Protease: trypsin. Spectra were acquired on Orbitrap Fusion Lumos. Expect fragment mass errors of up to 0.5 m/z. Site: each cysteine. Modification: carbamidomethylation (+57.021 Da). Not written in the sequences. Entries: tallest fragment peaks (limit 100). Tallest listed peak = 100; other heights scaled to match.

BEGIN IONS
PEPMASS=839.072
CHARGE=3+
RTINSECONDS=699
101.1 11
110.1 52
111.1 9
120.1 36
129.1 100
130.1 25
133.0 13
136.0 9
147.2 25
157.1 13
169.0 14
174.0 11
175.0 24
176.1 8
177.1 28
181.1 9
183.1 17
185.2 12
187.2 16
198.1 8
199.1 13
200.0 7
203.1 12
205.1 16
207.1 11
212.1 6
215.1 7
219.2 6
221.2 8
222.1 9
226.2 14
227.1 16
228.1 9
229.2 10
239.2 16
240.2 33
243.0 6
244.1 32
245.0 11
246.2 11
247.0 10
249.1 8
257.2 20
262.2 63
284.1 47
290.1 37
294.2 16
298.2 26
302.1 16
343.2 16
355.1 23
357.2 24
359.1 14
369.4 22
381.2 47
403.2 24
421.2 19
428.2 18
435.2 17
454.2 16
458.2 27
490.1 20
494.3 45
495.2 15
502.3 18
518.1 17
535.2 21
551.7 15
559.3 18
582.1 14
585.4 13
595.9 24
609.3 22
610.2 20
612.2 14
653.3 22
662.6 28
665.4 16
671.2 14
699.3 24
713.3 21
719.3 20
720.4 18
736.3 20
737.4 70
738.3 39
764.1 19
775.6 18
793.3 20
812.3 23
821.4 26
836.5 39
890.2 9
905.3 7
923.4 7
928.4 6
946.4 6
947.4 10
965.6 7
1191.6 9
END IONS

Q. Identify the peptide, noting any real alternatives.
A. KQYDEEKCELLDQVQDLSFK
Confidence: 0.99

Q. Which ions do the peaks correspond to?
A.
101.1  a(1)
120.1  F immonium
129.1  y(1)-H2O or b(2)^2
136.0  Y immonium
147.2  y(1)
229.2  a(2)
257.2  b(2)
294.2  y(2)
369.4  y(6)^2
381.2  y(3)
403.2  b(3)-NH3
494.3  y(4)
495.2  y(4) isotope
535.2  b(4)
609.3  y(5)
653.3  y(11)^2 or b(10)-H2O^2
662.6  b(10)^2
737.4  y(6)
738.3  y(6) isotope
793.3  b(6)
836.5  y(7)
890.2  b(14)^2
946.4  y(8)-H2O

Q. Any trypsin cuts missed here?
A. 2, on the C-terminal side of K1 and K7.

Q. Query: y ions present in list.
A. y1, y2, y3, y4, y5, y6 and y7.

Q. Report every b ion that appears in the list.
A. b2, b4, b6, b10 and b14.